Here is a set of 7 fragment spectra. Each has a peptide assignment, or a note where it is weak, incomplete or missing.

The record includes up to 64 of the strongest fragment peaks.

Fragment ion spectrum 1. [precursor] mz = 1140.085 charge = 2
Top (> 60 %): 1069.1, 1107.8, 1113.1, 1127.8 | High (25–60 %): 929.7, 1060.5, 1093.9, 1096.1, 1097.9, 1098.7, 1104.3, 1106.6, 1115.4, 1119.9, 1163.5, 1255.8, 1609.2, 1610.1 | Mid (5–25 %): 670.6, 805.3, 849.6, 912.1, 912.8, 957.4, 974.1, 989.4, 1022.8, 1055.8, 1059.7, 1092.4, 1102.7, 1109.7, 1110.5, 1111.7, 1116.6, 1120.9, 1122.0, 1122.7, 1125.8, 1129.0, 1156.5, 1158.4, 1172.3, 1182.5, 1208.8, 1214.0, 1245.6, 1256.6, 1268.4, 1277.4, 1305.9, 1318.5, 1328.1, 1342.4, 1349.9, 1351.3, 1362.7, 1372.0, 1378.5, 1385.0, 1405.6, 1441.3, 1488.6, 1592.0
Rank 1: no confident match
Neutral mass: 2278.155 Da

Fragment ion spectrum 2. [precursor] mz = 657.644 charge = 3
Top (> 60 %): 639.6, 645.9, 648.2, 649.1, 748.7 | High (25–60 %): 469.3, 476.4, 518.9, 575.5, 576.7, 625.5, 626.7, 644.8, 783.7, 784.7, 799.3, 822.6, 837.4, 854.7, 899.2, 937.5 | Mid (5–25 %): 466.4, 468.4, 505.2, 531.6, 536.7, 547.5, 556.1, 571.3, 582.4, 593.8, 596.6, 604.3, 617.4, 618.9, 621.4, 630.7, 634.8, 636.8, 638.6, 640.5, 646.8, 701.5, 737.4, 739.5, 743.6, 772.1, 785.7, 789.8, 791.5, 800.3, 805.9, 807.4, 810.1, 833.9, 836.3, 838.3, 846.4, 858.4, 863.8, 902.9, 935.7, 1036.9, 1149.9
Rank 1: no peptide assigned
Neutral mass: 1969.910 Da

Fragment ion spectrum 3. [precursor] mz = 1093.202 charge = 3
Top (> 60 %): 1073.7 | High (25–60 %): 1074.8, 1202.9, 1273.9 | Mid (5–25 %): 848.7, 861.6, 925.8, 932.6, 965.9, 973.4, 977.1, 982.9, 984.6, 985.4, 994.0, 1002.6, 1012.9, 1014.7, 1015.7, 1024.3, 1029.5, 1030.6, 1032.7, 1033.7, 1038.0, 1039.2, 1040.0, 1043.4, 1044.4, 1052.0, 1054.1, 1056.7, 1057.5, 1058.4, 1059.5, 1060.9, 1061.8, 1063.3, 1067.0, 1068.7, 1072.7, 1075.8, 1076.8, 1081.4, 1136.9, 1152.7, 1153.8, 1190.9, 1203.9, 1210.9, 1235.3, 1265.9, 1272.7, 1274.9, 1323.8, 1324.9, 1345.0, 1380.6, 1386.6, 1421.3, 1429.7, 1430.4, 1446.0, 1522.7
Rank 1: FSSLADILTNKPEESAQTAAEPTQNNVGESK picked at isotope +1 (prob. 30%); else FSSLADILTNKPEESAQTAAEPTQN[Deamidated]NVGESK (prob. 15%); else FSSLADILTNKPEESAQTAAEPTQNN[Deamidated]VGESK (prob. 10%); else FSSLADILTNKPEESAQTAAEPTQ[Deamidated]NNVGESK (prob. 5%); else other (prob. 40%)
Neutral mass: 3276.584 Da (M+1 peak)
Peaks accounted for (best match): y10 at 1073.7 | y11 +E at 1202.9 | y12 +A at 1273.9 | y13 +A at 1345.0 | y14 +T at 1446.0 | y24+++ at 848.7 | y26++ +DI at 1386.6 | b11 at 1190.9 | b19++ at 1002.6 | b24++ at 1265.9 | b27++ +NNV at 1429.7 | y10-NH3 at 1056.7 | y10-NH3 13C at 1057.5 | y10 13C at 1074.8 | y11 13C at 1203.9 | y12 13C at 1274.9

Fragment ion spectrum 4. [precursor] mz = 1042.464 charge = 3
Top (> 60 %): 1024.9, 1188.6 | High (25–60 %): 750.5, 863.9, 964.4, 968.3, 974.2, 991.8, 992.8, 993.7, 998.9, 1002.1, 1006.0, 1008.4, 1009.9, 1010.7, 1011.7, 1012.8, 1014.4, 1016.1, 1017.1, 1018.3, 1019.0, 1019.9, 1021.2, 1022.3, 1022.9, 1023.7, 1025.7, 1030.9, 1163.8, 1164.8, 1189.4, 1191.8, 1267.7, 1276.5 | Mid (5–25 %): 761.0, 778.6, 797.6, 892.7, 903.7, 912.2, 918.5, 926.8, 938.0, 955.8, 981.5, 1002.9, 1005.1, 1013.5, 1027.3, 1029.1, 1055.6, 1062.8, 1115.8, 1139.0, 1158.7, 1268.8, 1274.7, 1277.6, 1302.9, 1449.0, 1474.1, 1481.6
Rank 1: TGVTNTPADSNDESTNQTQTAQLTEDEEK picked at isotope +1 (prob. 75%); else TGVTNTPADSNDESTN[Deamidated]QTQTAQLTEDEEK (prob. 10%); else other (prob. 15%)
The 1 Da shift has two readings: isotope or deamidation.
Neutral mass: 3124.370 Da (M+1 peak)
Peaks accounted for (best match): y6 at 750.5 | y7 +L at 863.9 | y8 +Q at 991.8 | y9 +A at 1062.8 | y10 +T at 1163.8 | y16++ at 912.2 | y23++ at 1276.5 | b13 at 1302.9 | b19++ at 981.5 | y11-NH3 or a13 at 1274.7 | y8 13C at 992.8 | y10 13C at 1164.8

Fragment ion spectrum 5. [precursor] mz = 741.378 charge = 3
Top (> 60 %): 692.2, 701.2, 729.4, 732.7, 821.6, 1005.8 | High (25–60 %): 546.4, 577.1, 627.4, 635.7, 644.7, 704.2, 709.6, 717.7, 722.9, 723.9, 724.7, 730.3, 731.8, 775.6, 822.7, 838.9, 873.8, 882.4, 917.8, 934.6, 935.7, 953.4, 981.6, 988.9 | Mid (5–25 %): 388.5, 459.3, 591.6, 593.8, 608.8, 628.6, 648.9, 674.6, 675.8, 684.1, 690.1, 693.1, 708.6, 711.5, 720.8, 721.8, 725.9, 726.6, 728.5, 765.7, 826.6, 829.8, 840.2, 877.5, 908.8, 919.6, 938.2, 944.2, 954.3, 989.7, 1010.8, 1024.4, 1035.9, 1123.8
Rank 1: QAQRPQQDAYTIFQSAAAAR picked at isotope +1 (prob. 90%)
Mods: none
Share of listed intensity explained: 37%
Bond coverage: 12 of 19
Neutral mass: 2221.112 Da (M+1 peak)
Peaks accounted for: y4 at 388.5 | y5 +A at 459.3 | y6 +S at 546.4 | y7 +Q at 674.6 | y8 +F at 821.6 | y9 +I at 934.6 | y10 +T at 1035.9 | y12++ +AY at 635.7 | b6 at 709.6 | b10++ at 593.8 | b11++ +T at 644.7 | b12++ +I at 701.2 | b14++ +FQ at 838.9 | b15++ +S at 882.4 | b16++ +A at 917.8 | b17++ +A at 953.4 | b18++ +A at 988.9 | b19++ +A at 1024.4 | b13-H2O++ at 765.7 | b14-H2O++ at 829.8 | b16-H2O++ at 908.8 | b17-H2O++ at 944.2 | y8 13C at 822.7

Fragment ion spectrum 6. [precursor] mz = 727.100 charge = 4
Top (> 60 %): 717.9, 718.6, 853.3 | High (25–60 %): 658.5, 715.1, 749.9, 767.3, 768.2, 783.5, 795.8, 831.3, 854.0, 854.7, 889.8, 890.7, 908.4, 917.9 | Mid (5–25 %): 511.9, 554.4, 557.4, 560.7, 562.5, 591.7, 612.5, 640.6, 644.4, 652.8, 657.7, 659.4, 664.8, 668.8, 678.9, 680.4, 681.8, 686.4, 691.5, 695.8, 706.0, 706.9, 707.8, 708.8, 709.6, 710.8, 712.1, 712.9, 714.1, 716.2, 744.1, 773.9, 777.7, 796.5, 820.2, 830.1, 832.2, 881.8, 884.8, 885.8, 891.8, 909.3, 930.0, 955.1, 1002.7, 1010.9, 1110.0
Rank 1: IGEEQTPEDAEDGPPELLFIHGGHTSK picked at isotope +2 (prob. 85%); else other (prob. 15%)
Mods: none
Share of listed intensity explained: 31%
Bond coverage: 8 of 26
Neutral mass: 2904.371 Da (M+2 peak)
Peaks accounted for: y13++ at 718.6 | y14++ +P at 767.3 | y15++ +G at 795.8 | y16++ +D at 853.3 | y17++ +E at 917.9 | b5 at 557.4 | b6 +T at 658.5 | b13++ at 686.4 | b15++ +PP at 783.5 | b6 13C at 659.4

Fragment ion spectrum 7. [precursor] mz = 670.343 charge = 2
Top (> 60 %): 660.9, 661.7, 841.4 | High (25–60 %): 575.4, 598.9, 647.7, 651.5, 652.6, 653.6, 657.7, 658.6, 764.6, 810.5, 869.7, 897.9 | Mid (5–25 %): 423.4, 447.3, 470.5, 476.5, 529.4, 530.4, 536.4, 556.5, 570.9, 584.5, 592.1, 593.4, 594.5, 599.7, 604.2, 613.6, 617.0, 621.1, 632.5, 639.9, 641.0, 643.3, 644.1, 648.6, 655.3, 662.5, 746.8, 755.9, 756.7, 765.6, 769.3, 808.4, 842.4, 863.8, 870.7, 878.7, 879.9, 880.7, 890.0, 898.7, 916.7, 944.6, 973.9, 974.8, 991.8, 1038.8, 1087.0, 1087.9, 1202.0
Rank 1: M[Oxidation]AENLIDLTFR picked at isotope +1 (prob. 98%)
Mods: oxidation on M1
Share of listed intensity explained: 16%
Bond coverage: 5 of 10
Neutral mass: 1338.671 Da (M+1 peak)
Peaks accounted for: y3 +TFR at 423.4 | y4 +L at 536.4 | y5 +D at 651.5 | y6 +I at 764.6 | y8 +NL at 991.8 | b5 at 575.4 | b8 +IDL at 916.7 | precursor-H2O++ at 660.9 | y6 13C at 765.6

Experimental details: Source species: Selaginella moellendorffii. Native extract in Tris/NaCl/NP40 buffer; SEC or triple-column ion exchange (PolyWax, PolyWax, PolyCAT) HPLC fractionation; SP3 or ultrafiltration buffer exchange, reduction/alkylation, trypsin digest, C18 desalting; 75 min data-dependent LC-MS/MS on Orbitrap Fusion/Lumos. Proteins were subjected to digestion with trypsin. Run on Orbitrap Fusion Lumos. Fragments were measured at unit resolution, so match them within 0.5 m/z.